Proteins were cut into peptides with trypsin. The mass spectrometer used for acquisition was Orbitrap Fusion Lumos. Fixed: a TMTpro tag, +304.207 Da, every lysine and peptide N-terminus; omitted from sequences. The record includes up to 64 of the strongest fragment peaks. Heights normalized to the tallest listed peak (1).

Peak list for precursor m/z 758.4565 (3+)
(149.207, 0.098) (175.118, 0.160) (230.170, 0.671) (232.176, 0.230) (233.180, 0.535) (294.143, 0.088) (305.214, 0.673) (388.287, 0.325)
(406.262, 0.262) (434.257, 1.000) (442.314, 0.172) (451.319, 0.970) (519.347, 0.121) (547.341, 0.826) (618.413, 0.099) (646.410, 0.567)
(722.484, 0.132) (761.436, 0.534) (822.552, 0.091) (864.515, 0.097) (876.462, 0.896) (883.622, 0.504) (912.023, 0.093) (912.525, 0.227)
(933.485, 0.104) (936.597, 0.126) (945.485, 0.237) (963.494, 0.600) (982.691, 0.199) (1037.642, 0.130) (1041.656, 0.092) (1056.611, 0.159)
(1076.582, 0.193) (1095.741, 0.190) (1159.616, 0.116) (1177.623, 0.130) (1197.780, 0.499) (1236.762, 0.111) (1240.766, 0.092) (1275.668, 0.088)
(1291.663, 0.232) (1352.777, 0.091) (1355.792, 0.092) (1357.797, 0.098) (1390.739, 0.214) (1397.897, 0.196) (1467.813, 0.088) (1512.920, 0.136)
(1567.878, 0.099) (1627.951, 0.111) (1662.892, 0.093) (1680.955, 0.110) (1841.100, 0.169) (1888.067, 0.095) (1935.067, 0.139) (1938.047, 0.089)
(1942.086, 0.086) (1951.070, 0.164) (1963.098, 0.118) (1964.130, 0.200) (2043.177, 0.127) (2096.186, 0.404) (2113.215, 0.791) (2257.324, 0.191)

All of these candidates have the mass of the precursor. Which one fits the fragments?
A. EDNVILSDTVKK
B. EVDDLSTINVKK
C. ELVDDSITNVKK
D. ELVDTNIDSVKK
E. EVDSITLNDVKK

C (ELVDDSITNVKK).

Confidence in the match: 99%
Peak assignments:
| m/z | ion |
|---|---|
| 305.214 | cleaved tag |
| 406.262 | a1+ |
| 434.257 | b1+ |
| 442.314 | y2++ |
| 451.319 | y1+ |
| 519.347 | a2+ |
| 547.341 | b2+ |
| 618.413 | a3+ |
| 646.410 | b3+ |
| 761.436 | b4+ |
| 876.462 | b5+ |
| 883.622 | y2+ |
| 912.023 | b11++ |
| 945.485 | b6-H2O+ |
| 963.494 | b6+ |
| 982.691 | y3+ |
| 1076.582 | b7+ |
| 1159.616 | b8-H2O+ |
| 1177.623 | b8+ |
| 1197.780 | y5+ |
| 1291.663 | b9+ |
| 1390.739 | b10+ |
| 1397.897 | y7+ |
| 1512.920 | y8+ |
| 1627.951 | y9+ |